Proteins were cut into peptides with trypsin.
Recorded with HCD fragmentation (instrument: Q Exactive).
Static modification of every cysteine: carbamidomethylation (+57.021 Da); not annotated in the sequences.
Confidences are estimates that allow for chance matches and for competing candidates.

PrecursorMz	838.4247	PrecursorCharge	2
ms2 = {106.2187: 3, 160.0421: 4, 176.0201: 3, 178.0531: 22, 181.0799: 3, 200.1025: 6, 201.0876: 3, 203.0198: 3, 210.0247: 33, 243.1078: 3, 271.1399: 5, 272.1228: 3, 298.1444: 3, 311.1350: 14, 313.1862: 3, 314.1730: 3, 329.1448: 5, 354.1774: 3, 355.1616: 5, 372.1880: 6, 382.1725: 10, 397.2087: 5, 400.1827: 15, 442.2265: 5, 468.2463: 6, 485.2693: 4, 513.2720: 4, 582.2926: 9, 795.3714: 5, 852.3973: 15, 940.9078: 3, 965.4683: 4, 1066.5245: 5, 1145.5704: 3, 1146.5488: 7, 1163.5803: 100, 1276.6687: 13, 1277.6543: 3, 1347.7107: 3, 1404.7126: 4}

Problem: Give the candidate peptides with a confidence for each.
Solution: EAAGALPTLGSNQQYR (99%)

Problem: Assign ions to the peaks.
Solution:
200.1025 → internal AAG
201.0876 → b2
243.1078 → internal NQ
271.1399 → internal AAGA
272.1228 → b3
311.1350 → b4-18
313.1862 → internal AGAL
329.1448 → b4
372.1880 → a5
382.1725 → b5-18
400.1827 → b5
485.2693 → a6
513.2720 → b6
582.2926 → y10^2
795.3714 → y6
852.3973 → y7
965.4683 → y8
1066.5245 → y9
1145.5704 → y10-18
1146.5488 → y10-17
1163.5803 → y10
1276.6687 → y11
1347.7107 → y12
1404.7126 → y13

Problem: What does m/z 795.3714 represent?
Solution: m/z 795.3714 is y6: the last 6 residues (SNQQYR), charge 1+.